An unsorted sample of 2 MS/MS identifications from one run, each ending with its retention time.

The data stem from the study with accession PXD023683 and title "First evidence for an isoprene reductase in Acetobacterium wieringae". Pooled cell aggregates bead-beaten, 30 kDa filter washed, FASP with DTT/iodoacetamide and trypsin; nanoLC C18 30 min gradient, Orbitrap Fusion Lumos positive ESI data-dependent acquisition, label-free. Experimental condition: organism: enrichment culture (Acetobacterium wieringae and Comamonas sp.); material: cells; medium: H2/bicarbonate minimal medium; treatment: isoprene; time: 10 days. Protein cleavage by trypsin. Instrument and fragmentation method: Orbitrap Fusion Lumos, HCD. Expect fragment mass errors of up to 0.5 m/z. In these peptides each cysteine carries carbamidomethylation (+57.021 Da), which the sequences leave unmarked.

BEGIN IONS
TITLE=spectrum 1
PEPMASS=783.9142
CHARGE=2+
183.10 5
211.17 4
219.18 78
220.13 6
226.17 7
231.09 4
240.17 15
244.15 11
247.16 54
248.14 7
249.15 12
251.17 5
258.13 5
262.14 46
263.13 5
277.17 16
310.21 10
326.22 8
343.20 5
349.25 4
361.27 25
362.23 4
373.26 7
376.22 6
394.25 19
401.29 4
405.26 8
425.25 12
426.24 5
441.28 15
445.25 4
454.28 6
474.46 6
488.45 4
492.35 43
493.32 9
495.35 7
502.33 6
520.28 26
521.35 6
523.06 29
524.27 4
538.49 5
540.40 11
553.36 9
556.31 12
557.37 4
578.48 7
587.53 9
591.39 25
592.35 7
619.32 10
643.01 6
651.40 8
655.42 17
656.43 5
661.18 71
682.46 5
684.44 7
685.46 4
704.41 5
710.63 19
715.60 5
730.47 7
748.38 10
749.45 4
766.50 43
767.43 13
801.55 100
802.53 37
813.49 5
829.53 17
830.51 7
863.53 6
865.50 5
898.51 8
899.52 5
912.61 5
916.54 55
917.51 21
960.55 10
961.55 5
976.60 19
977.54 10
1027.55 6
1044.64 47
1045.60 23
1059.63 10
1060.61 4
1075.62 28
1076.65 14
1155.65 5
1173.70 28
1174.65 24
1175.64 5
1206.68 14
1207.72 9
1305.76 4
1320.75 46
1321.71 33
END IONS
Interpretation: FVFEKDPIVMVDK
Conf.: 99%
Also possible: none in contention
Fragment assignments: 219.18: a2, 244.15: y2-H2O, 247.16: b2, 262.14: y2, 343.20: y3-H2O, 361.27: y3, 362.23: y3 M+1, 376.22: b3-H2O, 394.25: b3, 401.29: y7²⁺, 492.35: y4, 493.32: y4 M+1, 495.35: a4, 523.06: y9²⁺, 587.53: y10²⁺, 591.39: y5, 592.35: y5 M+1, 651.40: b5, 661.18: y11²⁺, 704.41: y6, 710.63: y12²⁺, 748.38: b6-H2O, 766.50: b6, 767.43: b6 M+1, 801.55: y7, 802.53: y7 M+1, 863.53: b7, 898.51: y8-H2O, 916.54: y8, 917.51: y8 M+1, 976.60: b8, 977.54: b8 M+1, 1027.55: y9-NH3, 1044.64: y9, 1045.60: y9 M+1, 1075.62: b9, 1076.65: b9 M+1, 1155.65: y10-H2O, 1173.70: y10, 1174.65: y10 M+1, 1206.68: b10, 1207.72: b10 M+1, 1305.76: b11, 1320.75: y11, 1321.71: y11 M+1
RT (min): 35.1

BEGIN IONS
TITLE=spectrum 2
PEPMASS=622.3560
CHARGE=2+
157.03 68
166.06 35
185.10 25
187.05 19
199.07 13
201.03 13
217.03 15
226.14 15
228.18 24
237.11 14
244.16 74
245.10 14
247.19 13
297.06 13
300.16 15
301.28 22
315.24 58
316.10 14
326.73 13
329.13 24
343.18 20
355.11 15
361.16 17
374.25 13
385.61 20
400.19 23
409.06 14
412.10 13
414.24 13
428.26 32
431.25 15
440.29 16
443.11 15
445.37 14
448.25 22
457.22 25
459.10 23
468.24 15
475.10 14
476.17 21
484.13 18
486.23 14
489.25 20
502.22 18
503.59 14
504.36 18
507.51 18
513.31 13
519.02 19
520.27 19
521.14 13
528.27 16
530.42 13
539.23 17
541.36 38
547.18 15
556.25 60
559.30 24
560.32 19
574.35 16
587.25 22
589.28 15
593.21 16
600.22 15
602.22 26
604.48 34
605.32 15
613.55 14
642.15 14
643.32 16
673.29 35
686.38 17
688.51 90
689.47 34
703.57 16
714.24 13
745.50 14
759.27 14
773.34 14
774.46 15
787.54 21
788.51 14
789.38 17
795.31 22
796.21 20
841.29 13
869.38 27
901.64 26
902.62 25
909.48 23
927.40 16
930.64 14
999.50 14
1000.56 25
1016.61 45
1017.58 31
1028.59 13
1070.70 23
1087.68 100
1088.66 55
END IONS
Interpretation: [Carbamyl]-IADNVFILAPK
Conf.: 85%
Also possible: none in contention
Fragment assignments: 157.03: b1, 226.14: y2-H2O, 228.18: b2, 244.16: y2, 315.24: y3, 343.18: b3, 428.26: y4, 440.29: b4-NH3, 457.22: b4, 539.23: b5-NH3, 541.36: y5, 556.25: b5, 613.55: precursor-H2O²⁺, 686.38: b6-NH3, 688.51: y6, 689.47: y6 M+1, 787.54: y7, 788.51: y7 M+1, 901.64: y8, 1000.56: b9, 1016.61: y9, 1017.58: y9 M+1, 1087.68: y10, 1088.66: y10 M+1
RT (min): 43.9